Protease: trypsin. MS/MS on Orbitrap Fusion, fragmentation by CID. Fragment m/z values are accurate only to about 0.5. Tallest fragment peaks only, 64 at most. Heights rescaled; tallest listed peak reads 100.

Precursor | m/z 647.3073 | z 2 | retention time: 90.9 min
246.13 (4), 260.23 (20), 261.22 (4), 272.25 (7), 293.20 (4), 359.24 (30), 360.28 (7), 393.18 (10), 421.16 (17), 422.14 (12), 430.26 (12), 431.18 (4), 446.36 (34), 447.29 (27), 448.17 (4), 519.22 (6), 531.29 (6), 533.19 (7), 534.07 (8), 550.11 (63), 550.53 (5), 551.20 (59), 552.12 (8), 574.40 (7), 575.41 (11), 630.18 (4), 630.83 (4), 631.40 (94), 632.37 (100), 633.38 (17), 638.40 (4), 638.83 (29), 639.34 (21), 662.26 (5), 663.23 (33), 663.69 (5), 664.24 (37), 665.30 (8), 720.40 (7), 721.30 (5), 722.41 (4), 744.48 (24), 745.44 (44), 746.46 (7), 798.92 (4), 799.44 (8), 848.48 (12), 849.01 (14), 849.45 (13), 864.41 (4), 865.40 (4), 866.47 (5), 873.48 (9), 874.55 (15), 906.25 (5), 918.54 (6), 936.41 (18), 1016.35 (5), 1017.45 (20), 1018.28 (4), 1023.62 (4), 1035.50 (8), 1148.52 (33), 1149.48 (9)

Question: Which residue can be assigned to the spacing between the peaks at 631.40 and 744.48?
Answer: Spacing 113.08 -> leucine or isoleucine (L/I), residue mass 113.08.

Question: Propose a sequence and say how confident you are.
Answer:
- C[+39.9949]NYELGQSVLK | 90%

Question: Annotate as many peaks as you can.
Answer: 260.23 is y2, 359.24 is y3, 360.28 is y3 iso1, 393.18 is a3, 421.16 is b3, 446.36 is y4, 533.19 is b4-NH3, 550.11 is b4, 574.40 is y5, 631.40 is y6, 638.40 is precursor-H2O 2+, 663.23 is b5, 720.40 is b6, 744.48 is y7, 848.48 is b7, 873.48 is y8, 1016.35 is b9-H2O, 1017.45 is b9-NH3, 1018.28 is b9-NH3 iso1

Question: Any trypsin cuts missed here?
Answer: Missed cleavages: none.

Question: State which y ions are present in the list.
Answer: y2, y3, y4, y5, y6, y7 and y8.

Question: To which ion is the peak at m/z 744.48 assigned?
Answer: At m/z 744.48 the ion is y7, which denotes the last 7 residues (LGQSVLK), charge 1+.